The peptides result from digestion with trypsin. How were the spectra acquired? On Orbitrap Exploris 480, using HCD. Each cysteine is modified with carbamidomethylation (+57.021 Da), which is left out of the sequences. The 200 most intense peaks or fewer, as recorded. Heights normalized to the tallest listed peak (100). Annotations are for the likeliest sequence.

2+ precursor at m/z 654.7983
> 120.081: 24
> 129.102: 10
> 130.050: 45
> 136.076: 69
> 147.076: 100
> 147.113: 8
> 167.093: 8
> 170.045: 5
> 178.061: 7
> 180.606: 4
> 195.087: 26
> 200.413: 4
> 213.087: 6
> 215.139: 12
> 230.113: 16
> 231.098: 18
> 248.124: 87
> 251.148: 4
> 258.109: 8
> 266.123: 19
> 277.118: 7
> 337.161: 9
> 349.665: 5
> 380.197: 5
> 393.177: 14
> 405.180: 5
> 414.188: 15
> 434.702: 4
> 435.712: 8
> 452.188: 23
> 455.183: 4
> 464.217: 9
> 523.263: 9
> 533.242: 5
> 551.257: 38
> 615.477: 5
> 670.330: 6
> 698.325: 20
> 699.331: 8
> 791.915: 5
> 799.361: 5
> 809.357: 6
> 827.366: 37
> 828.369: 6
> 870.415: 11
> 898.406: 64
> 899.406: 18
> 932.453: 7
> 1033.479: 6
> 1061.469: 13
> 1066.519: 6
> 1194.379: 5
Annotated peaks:
147.08 → y1
248.12 → y2
195.09 → b2
266.12 → b3
337.16 → b4
452.19 → b5
551.26 → b6
698.33 → b7
349.67 → b7++
827.37 → b8
414.19 → b8++
898.41 → b9
1061.47 → b10
130.05 → y1-NH3
230.11 → y2-H2O
231.10 → y2-NH3
393.18 → y3-H2O
464.22 → y4-H2O
533.24 → b6-H2O
809.36 → b8-H2O
405.18 → b8-H2O++
167.09 → a2
523.26 → a6
670.33 → a7
870.42 → a9
1033.48 → a10
258.11 → int AAD
277.12 → int FE
120.08 → Imm-F
136.08 → Imm-Y
699.33 → b7 iso1
828.37 → b8 iso1
899.41 → b9 iso1
Ranking: {"GHAADVFEAYTQ": 0.99}
Elemental formula: C58H81N15O20
Monoisotopic mass: 1307.5782 Da
Intensity explained: 87%
Cleavages seen: 10 of 11
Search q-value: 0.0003
Specificity: one end was not made by the enzyme